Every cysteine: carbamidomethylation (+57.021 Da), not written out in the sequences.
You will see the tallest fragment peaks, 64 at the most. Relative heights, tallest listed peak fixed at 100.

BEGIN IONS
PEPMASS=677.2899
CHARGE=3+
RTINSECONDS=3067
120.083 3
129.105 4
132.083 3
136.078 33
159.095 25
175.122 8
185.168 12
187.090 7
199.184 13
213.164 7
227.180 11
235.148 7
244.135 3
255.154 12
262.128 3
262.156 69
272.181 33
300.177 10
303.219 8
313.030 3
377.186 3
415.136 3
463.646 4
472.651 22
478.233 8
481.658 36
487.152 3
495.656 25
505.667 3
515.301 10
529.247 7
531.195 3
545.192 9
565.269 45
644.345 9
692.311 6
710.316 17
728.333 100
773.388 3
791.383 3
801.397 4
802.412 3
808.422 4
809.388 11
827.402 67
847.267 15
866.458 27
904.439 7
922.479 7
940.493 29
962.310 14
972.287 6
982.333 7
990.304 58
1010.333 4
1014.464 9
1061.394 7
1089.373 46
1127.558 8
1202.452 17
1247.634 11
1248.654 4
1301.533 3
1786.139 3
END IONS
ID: CFSCTDGYVLVYSTDSR (confidence 90%)
Mods: only the fixed ones; Elemental formula: C86H128N22O31S2; Mass error: -3.9 ppm; Backbone bonds with an ion: 8 of 16; Protein: NF-kappa-B inhibitor-interacting Ras-like protein 2 (NKIRAS2, Q9NYR9); Taxon: Homo sapiens; Precursor neutral mass: 2028.848 Da
Annotated peaks: 120.083 immonium F, 136.078 immonium Y, 175.122 y1, 262.156 y2, 377.186 y3, 478.233 y4, 565.269 y5, 710.316 y6-H2O, 728.333 y6, 809.388 y7-H2O, 827.402 y7, 922.479 y8-H2O, 940.493 y8

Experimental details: Organism(s): Homo sapiens. Fragmentation mode: HCD.